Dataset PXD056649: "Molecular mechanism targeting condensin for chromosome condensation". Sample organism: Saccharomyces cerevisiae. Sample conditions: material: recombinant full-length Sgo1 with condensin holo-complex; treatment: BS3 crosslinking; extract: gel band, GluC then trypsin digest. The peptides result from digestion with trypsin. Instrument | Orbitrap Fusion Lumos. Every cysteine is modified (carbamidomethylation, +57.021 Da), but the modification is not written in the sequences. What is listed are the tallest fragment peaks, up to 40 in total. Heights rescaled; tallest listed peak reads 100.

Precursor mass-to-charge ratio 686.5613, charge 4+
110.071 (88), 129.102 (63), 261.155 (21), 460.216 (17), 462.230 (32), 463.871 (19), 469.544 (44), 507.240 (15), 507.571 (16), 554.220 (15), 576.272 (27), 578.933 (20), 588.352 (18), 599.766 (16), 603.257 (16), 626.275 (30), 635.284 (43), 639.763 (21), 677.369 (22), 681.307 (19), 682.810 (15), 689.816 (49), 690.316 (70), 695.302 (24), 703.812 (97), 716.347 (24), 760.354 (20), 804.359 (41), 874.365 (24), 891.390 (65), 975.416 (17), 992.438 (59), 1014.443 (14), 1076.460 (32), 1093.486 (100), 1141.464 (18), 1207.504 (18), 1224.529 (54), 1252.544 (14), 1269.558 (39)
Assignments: [(110.071, "immonium H"), (129.102, "y1-H2O"), (261.155, "y2"), (462.230, "y4"), (469.544, "b12³⁺"), (507.240, "b13³⁺"), (507.571, "b13³⁺+i"), (576.272, "y5"), (599.766, "b10²⁺"), (603.257, "b5"), (626.275, "b11-H2O²⁺"), (635.284, "b11²⁺"), (690.316, "y6"), (695.302, "b12-NH3²⁺"), (703.812, "b12²⁺"), (716.347, "b6"), (760.354, "b13²⁺"), (804.359, "y7"), (874.365, "y8-NH3"), (891.390, "y8"), (975.416, "y9-NH3"), (992.438, "y9"), (1014.443, "y18²⁺"), (1076.460, "y10-NH3"), (1093.486, "y10"), (1207.504, "y11-NH3"), (1224.529, "y11"), (1269.558, "b11")]
Potential peptides:
1. KTEDEIHEDTAHLMTTSNNNSNNK - 99%
Chemical formula: C109H175N35O46S | Monoisotopic mass: 2742.2151 Da | Mass error: +0.4 ppm | Protein: Shugoshin (SGO1, Q08490) | Location: 449-472 | Organism: Saccharomyces cerevisiae | Measured neutral mass: 2742.216 Da